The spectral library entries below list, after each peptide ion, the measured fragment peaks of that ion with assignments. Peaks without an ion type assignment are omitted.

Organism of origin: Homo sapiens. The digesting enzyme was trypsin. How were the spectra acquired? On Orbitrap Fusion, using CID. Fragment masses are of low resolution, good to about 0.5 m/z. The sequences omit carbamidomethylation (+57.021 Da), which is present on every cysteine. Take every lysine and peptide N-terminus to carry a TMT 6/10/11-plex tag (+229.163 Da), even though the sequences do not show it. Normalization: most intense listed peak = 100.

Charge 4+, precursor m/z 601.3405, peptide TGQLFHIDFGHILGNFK
376.4 21 y1
457.4 19 b6 2+
495.0 100 b11 3+
513.7 9 b7 2+
516.2 4 b3
523.5 31 y2
532.7 65 b12 3+
543.1 9 y12 3+
589.4 33 b14 3+
627.4 24 b15 3+
629.3 7 b4
631.3 4 y9 2+
637.4 17 y3
638.5 8 y3 isotope
673.5 22 b10 2+
676.5 16 b16 3+ or y4-H2O
688.9 12 y10 2+
694.4 54 y4
695.5 7 y4 isotope
742.0 95 b11 2+
745.4 14 y11 2+
776.3 9 b5
798.5 17 b12 2+
807.4 29 y5
808.5 5 y5 isotope
814.2 9 y12 2+
Posterior probability: 0.99